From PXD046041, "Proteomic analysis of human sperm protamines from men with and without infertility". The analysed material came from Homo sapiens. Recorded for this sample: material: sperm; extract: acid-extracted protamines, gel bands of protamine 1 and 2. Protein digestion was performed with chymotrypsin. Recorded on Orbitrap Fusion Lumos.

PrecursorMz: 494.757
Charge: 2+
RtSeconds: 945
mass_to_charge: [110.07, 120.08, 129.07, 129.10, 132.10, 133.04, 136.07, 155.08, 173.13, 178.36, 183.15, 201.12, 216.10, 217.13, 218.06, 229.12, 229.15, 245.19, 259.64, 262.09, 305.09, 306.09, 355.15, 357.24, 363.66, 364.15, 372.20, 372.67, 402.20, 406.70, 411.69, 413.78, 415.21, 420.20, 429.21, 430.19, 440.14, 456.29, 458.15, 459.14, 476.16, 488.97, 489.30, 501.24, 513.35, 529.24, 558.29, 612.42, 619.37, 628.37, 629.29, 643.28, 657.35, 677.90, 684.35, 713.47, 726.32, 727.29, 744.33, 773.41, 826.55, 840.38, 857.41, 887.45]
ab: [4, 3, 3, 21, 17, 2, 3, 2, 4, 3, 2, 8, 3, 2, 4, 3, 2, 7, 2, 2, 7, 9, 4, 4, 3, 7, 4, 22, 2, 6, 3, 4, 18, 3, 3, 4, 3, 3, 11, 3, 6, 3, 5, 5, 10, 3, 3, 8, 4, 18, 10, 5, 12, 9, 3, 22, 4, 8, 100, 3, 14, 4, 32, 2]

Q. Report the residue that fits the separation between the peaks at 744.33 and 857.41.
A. Observed difference: 113.08. Matching residue: leucine or isoleucine (L/I). Residue mass: 113.08.

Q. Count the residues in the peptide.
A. Number of residues: 8.

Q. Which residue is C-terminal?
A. L/I = leucine or isoleucine.

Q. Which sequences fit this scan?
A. TNREQDLL
Reliability: 99%

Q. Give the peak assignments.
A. y1 = 132.10, int DL-CO = 201.12, b2 = 216.10, int DL = 229.12, y2 = 245.19, b6-H2O 2+ = 363.66, b6-NH3 2+ = 364.15, b3 = 372.20, b6 2+ = 372.67, b7-H2O 2+ = 420.20, b7 2+ = 429.21, b4 = 501.24, b6-H2O = 726.32, b6-NH3 = 727.29, b6 = 744.33, y6 = 773.41, b7-NH3 = 840.38, b7 = 857.41, y7 = 887.45

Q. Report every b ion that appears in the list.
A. b2, b3, b4, b6 and b7.

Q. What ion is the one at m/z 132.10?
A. The peak at m/z 132.10 is assigned to y1, which represents the last residue (L), charge 1+.

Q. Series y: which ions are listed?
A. y1, y2, y6 and y7.